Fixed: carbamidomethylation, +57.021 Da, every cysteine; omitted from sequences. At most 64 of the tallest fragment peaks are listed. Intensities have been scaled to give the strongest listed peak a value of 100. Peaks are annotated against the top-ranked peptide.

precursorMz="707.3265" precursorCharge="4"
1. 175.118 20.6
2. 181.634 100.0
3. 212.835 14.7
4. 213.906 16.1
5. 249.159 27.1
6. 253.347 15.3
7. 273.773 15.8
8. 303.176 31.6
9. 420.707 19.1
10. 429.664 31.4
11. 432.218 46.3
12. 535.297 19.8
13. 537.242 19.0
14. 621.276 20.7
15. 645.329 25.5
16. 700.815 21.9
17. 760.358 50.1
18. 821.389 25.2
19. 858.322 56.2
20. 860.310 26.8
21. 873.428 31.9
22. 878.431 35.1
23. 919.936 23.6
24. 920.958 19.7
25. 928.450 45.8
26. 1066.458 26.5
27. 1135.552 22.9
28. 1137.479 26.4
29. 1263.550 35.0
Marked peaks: 175.12: y1, 303.18: y2, 429.66: b8(2+), 432.22: y3, 645.33: y5, 700.82: y11(2+), 760.36: y6, 821.39: y13(2+), 858.32: b8, 919.94: y15-NH3(2+), 928.45: y15(2+), 1263.55: y10
Possible peptides: {"AMHAM(ox)ANDLTIIQHETCLDNVEQR": "50%", "AM(ox)HAMANDLTIIQHETCLDNVEQR": "35%"}
Positional isomers that this scan does not fully resolve.
Source protein: ER membrane protein complex subunit 3 (EMC3, P36039)
Taxon: Saccharomyces cerevisiae
Measured neutral mass: 2825.277 Da

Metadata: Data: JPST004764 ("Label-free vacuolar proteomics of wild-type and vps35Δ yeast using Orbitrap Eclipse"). The analysed material came from Saccharomyces cerevisiae. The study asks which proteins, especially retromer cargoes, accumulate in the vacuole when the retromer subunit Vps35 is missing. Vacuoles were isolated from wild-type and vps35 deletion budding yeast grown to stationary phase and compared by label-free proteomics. Sample conditions: strain: BY4741; material: isolated vacuoles; genotype: vps35 deletion; time: stationary phase. Peptides were generated by digestion with trypsin. Measured on Orbitrap Eclipse (HCD).